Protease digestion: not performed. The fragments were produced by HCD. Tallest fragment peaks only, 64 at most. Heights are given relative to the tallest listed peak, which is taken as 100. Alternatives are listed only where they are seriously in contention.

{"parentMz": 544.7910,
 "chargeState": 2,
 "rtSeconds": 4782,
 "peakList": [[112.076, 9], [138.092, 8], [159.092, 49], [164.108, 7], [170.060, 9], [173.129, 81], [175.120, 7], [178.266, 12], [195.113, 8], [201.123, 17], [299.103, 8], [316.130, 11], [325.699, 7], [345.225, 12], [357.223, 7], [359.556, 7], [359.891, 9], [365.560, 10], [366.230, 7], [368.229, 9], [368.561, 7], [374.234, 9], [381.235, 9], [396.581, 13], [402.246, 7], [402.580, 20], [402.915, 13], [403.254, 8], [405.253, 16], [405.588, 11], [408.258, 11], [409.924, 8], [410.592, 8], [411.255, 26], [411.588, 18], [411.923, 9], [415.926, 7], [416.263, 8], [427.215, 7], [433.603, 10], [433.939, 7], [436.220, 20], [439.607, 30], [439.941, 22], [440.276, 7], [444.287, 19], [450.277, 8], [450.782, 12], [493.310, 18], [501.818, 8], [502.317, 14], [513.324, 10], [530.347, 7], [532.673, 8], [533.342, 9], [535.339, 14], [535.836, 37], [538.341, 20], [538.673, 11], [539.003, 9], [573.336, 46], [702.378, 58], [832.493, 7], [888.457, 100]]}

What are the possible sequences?
SIWEEVVAR
How sure: high

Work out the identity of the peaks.
imm(W) at 159.092 | a_2 at 173.129 | y_1 at 175.120 | b_2 at 201.123 | WE internal at 316.130 | y_3 at 345.225 | y_7-NH3++ at 436.220 | y_5 at 573.336 | y_6 at 702.378 | y_7 at 888.457

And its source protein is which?
Inactive glycosyltransferase 25 family member 3 (CERCAM, Q5T4B2), residues 397 to 405.